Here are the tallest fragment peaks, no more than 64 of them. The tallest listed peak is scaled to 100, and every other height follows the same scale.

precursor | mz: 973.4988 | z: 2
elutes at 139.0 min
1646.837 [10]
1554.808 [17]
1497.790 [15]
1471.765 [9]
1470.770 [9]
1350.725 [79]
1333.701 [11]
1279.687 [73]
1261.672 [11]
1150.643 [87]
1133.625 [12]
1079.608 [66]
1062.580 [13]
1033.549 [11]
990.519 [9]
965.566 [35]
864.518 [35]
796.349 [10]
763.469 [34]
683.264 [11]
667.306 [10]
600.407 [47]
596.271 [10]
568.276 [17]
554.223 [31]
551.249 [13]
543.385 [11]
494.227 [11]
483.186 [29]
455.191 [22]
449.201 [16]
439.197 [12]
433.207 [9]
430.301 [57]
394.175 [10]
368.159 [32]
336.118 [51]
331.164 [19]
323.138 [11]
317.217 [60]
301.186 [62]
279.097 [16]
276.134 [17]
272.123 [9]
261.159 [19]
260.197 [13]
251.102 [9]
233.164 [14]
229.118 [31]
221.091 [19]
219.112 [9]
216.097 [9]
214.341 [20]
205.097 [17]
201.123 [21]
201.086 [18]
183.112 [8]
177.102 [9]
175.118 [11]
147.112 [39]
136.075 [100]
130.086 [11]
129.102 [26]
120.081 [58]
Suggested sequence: IDYGFAEANTTYGIIGIK, probability 0.99
Modifications: none | Formula: C90H136N20O28 | Calculated monoisotopic mass: 1944.9833 Da | Precursor error: -0.1 ppm | Share of listed intensity explained: 80% | Backbone bonds with an ion: 16 of 17 | Observed mass: 1944.983 Da
Fragment annotation:
1646.837 [10] none
1554.808 [17] y15
1497.790 [15] y14
1471.765 [9] none
1470.770 [9] none
1350.725 [79] y13
1333.701 [11] y13-NH3
1279.687 [73] y12
1261.672 [11] y12-H2O
1150.643 [87] y11
1133.625 [12] y11-NH3
1079.608 [66] y10
1062.580 [13] y10-NH3
1033.549 [11] none
990.519 [9] none
965.566 [35] y9
864.518 [35] y8
796.349 [10] b7
763.469 [34] y7
683.264 [11] none
667.306 [10] b6
600.407 [47] y6
596.271 [10] b5
568.276 [17] a5
554.223 [31] none
551.249 [13] none
543.385 [11] y5
494.227 [11] none
483.186 [29] int. DYGF
455.191 [22] none
449.201 [16] b4
439.197 [12] int. YGFA
433.207 [9] none
430.301 [57] y4
394.175 [10] none
368.159 [32] int. YGF
336.118 [51] int. DYG
331.164 [19] none
323.138 [11] none
317.217 [60] y3
301.186 [62] none
279.097 [16] int. DY
276.134 [17] int. GFA
272.123 [9] int. AEA
261.159 [19] none
260.197 [13] y2
251.102 [9] int. DY-CO
233.164 [14] none
229.118 [31] b2
221.091 [19] int. YG
219.112 [9] int. FA
216.097 [9] int. NT
214.341 [20] none
205.097 [17] int. GF
201.123 [21] a2
201.086 [18] int. AE
183.112 [8] none
177.102 [9] int. GF-CO
175.118 [11] none
147.112 [39] y1
136.075 [100] Y immonium
130.086 [11] y1-NH3
129.102 [26] y1-H2O
120.081 [58] F immonium

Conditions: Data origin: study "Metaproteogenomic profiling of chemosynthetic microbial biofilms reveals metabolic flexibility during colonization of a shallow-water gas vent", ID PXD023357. Conditions of this sample: organism: microbial mat metagenome (Epsilon- and Gammaproteobacteria); material: filamentous microbial biofilm; setting: shallow-water marine gas vent, about 3 m depth; extract: total protein, Laemmli buffer and urea, in-gel trypsin digest; method: label-free nanoLC-MS/MS, C18, Q Exactive HF, data-dependent acquisition. Digestion of the proteins employed trypsin.